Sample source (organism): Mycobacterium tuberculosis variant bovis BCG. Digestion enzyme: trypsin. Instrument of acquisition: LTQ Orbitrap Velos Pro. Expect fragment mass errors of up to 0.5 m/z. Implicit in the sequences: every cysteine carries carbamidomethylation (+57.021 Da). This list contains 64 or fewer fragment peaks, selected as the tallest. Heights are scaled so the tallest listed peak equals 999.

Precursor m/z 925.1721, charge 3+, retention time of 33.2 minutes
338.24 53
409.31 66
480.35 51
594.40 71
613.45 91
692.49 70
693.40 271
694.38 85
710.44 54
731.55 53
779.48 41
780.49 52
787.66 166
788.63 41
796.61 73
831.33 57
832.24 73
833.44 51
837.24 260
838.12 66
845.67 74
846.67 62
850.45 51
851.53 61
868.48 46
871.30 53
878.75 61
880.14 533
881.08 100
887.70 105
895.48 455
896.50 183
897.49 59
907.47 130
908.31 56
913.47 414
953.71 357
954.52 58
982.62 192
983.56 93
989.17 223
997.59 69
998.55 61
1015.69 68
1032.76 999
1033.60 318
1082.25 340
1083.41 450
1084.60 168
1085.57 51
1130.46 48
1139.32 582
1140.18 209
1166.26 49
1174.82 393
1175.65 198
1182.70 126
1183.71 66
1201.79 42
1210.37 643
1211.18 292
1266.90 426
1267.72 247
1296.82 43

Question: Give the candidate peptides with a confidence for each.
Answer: QLIAANVSAFPHTQLVTSPANPEIVR (0.99)

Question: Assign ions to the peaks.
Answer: b3-NH3 338.24; b4-NH3 409.31; b5-NH3 480.35; b6-NH3 594.40; y5 613.45; b7-H2O 692.49; b7-NH3 693.40; b7-NH3 13C 694.38; b8-H2O 779.48; b15-H2O++ 787.66; b15++ 796.61; b16-H2O++ 837.24; b9-H2O 850.45; b9-NH3 851.53; b9 868.48; y16++ 880.14; b17-H2O++ 887.70; y8 895.48; y17++ 953.71; y9 982.62; y9 13C 983.56; y18++ 989.17; b10-H2O 997.59; y19++ 1032.76; y20++ 1082.25; y10 1083.41; y10 13C 1084.60; y21++ 1139.32; y22++ 1174.82; y11 1182.70; y11 13C 1183.71; y23++ 1210.37; y24++ 1266.90

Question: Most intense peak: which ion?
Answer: Identity of m/z 1032.76: y19++ - the last 19 residues (SAFPHTQLVTSPANPEIVR), charge 2+.

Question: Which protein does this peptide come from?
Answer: Putative secreted protein (DSJ38_18125, A0A045K965), residues 269 to 294; number of other genes with the same peptide: 2.

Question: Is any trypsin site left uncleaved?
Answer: The peptide contains none.